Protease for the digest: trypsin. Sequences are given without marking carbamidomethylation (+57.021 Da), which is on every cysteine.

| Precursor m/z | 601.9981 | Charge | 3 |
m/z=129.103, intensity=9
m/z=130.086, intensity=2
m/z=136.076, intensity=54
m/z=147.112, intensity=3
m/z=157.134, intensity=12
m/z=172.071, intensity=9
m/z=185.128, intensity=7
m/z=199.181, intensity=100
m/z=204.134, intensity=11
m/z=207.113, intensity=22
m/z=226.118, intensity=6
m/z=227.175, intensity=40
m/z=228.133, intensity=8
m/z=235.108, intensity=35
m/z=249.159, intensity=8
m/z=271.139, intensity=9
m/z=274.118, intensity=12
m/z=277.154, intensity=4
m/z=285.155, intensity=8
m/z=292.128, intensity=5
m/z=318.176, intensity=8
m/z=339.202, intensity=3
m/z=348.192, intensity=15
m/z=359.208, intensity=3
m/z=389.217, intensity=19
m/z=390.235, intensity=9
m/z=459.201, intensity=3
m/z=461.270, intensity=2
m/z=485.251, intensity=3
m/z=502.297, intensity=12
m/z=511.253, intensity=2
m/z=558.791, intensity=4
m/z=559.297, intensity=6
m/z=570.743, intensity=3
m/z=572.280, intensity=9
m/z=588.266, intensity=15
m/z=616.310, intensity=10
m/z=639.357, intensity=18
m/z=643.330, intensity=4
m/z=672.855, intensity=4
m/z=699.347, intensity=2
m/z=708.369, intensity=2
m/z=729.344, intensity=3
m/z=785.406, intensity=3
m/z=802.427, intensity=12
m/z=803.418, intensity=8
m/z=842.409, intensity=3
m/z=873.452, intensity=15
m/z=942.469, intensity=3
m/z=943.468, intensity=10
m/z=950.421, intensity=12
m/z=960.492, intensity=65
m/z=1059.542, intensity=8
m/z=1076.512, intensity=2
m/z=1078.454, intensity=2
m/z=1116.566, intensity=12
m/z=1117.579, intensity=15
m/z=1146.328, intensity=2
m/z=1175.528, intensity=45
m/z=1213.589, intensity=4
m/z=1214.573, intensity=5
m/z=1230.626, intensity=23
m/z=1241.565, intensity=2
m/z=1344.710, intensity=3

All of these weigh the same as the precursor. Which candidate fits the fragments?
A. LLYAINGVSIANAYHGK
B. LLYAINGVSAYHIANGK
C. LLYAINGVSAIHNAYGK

LLYAINGVSAYHIANGK, labeled B. Tally of matched b and y ions: 11 for A, 16 for B and 12 for C.

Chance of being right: 99%
Peak identities:
- y1-H2O, 129.103
- y1-NH3, 130.086
- imm Y, 136.076
- y1, 147.112
- int AI-CO, 157.134
- int NG, 172.071
- int AI, 185.128
- a2, 199.181
- y2, 204.134
- int YA-CO, 207.113
- b2, 227.175
- int IN, 228.133
- int YA, 235.108
- int LY-CO, 249.159
- int NGV, 271.139
- int LY, 277.154
- int ING, 285.155
- y3, 318.176
- int LYA, 348.192
- y4, 389.217
- b3, 390.235
- int SAYH, 459.201
- b4, 461.270
- int AYHI, 485.251
- y5, 502.297
- y11 2+, 558.791
- y6, 639.357
- b12-NH3 2+, 643.330
- y7-NH3, 785.406
- y7, 802.427
- y8, 873.452
- y9-H2O, 942.469
- y9-NH3, 943.468
- y9, 960.492
- y10, 1059.542
- y11, 1116.566
- y12-NH3, 1213.589
- y12, 1230.626